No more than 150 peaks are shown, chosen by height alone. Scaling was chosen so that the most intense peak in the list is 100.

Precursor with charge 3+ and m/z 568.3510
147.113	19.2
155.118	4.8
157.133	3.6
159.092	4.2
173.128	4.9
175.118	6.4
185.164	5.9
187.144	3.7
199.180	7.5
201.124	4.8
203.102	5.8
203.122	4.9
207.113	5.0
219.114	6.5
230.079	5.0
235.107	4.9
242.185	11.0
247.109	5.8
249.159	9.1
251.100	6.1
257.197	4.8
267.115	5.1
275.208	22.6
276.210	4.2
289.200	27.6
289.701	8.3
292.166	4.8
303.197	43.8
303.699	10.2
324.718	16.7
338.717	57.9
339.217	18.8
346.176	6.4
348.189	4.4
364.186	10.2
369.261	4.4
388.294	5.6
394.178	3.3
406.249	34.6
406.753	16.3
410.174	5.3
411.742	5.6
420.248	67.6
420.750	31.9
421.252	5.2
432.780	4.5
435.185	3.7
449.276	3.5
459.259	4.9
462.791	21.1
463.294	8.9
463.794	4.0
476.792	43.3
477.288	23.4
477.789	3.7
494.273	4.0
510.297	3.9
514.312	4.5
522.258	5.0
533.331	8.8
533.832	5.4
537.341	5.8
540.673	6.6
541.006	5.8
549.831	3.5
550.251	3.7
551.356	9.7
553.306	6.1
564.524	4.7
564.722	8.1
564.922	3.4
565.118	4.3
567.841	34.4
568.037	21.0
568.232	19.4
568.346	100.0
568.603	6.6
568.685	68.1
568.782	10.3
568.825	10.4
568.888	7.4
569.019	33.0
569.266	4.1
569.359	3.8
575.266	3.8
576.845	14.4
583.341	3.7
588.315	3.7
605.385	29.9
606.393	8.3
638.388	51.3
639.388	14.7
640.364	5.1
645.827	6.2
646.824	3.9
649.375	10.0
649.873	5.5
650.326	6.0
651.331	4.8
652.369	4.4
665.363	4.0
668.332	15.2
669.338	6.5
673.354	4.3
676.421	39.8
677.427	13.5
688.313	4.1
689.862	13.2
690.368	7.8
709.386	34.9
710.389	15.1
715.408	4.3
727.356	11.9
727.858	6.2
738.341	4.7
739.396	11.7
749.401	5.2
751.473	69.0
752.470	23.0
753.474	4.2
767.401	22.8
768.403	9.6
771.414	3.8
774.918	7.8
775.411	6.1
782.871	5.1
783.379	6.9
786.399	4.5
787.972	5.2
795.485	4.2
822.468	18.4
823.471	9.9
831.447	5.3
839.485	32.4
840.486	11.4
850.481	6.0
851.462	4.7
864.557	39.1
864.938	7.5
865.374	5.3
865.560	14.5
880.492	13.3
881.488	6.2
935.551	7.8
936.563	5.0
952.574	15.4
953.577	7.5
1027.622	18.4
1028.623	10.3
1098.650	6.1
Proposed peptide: LVRVHAYIISYLKK
Estimated confidence: near certain, 99%
Could also be: none close
Molecular formula: C82H135N21O18 | Mass error: +1.0 ppm | Matched intensity: 49% | Protein match: EH domain-containing protein 2 (Ehd2, Q8BH64) | Observed mass: 1702.031 Da | Order taken from the database: V2-R3, V4-H5
Fragment assignments: 147.11 y1, 173.13 internal IS-CO, 185.16 a2, 201.12 internal IS, 207.11 internal AY-CO, 235.11 internal AY, 242.19 internal LK, 251.10 internal SY, 257.20 y2-H2O, 275.21 y2, 276.21 y2 iso1, 303.20 b5 2+, 303.70 b5 2+ iso1, 338.72 b6 2+, 339.22 b6 2+ iso1, 346.18 internal ISY-H2O, 348.19 internal AYI, 364.19 internal ISY, 369.26 b3, 388.29 y3, 411.74 b7-NH3 2+, 420.25 b7 2+, 420.75 b7 2+ iso1, 421.25 b7 2+ iso2, 432.78 y7 2+, 476.79 b8 2+, 514.31 y8 2+, 533.33 b9 2+, 533.83 b9 2+ iso1, 549.83 y9 2+, 551.36 y4, 576.85 b10 2+, 605.39 b5, 606.39 b5 iso1, 638.39 y5, 639.39 y5 iso1, 649.38 b11-H2O 2+, 649.87 b11-H2O 2+ iso1, 676.42 b6, 677.43 b6 iso1, 751.47 y6, 752.47 y6 iso1, 753.47 y6 iso2, 795.49 y13 2+, 822.47 b7-NH3, 823.47 b7-NH3 iso1, 839.49 b7, 840.49 b7 iso1, 864.56 y7, 865.56 y7 iso1, 935.55 b8-NH3, 952.57 b8, 953.58 b8 iso1, 1027.62 y8, 1028.62 y8 iso1, 1098.65 y9
Apparently also in the isolation window: ATGHSTLVLIGDVYKK [z=3] - 537.34 y4, 652.37 y5, 668.33 b7, 709.39 y6, 767.40 b8, 880.49 b9

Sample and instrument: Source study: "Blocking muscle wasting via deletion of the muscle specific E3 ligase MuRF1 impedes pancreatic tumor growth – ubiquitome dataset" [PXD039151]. This one is from Mus musculus. The study asks whether the muscle-specific E3 ubiquitin ligase MuRF1 is required for muscle wasting caused by pancreatic cancer. Wild-type and MuRF1 knockout mice received orthotopic KPC pancreatic tumor cells or saline (sham), and tibialis anterior muscles were collected over tumor progression. This dataset covers the ubiquitinome, measured on pooled muscle samples per group. Digestion was done with trypsin. Which instrument and fragmentation? Orbitrap Fusion Lumos and HCD.